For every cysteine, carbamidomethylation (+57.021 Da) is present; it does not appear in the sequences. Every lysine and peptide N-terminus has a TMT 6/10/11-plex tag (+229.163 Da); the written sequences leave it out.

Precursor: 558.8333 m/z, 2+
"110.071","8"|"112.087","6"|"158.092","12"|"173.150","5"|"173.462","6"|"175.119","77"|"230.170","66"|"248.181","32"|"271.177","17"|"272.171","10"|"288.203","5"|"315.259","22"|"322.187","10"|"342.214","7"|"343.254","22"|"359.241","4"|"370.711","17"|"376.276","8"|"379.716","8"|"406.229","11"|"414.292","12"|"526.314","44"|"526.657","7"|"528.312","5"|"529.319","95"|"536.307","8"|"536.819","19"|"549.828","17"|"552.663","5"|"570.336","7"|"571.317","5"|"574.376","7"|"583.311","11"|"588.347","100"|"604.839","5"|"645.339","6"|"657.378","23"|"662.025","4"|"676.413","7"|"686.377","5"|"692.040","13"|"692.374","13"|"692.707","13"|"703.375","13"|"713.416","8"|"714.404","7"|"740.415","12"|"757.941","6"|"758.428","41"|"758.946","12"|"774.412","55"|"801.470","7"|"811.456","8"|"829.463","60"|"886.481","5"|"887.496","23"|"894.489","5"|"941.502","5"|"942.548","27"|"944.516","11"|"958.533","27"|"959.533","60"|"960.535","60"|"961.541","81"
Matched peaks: 175.12: y1; 288.20: y2; 359.24: y3; 588.35: y5; 703.38: y6; 774.41: y7; 343.25: b1; 414.29: b2; 529.32: b3; 657.38: b4; 758.43: b5; 829.46: b6; 942.55: b7; 158.09: y1-NH3; 271.18: y2-NH3; 342.21: y3-NH3; 570.34: y5-H2O; 571.32: y5-NH3; 740.42: b5-H2O; 811.46: b6-H2O; 315.26: a1; 801.47: a6; 549.83: prec-H2O++; 112.09: Imm-R-NH3; 230.17: whole tag
Candidates, best first:
- IADQTALR (almost certain)
Mods: only the fixed ones
Formula: C45[13C]4H86N13[15N]O15
Calculated mass: 1115.6502 Da
Mass error: +1.7 ppm
Matched intensity: 55%
From protein: Testis-specific expressed protein 55 (TEX55, Q96M34)
Position in protein: 51-58
Organism: Homo sapiens
Measured neutral mass: 1115.652 Da
Order taken from the database: none

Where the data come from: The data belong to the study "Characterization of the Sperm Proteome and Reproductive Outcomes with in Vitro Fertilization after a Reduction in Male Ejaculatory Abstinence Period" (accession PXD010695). This sample is of Homo sapiens origin. Experimental condition: material: sperm from semen; clinical group: normal. Peptides were produced with trypsin as the protease. Acquired on Orbitrap Fusion with HCD.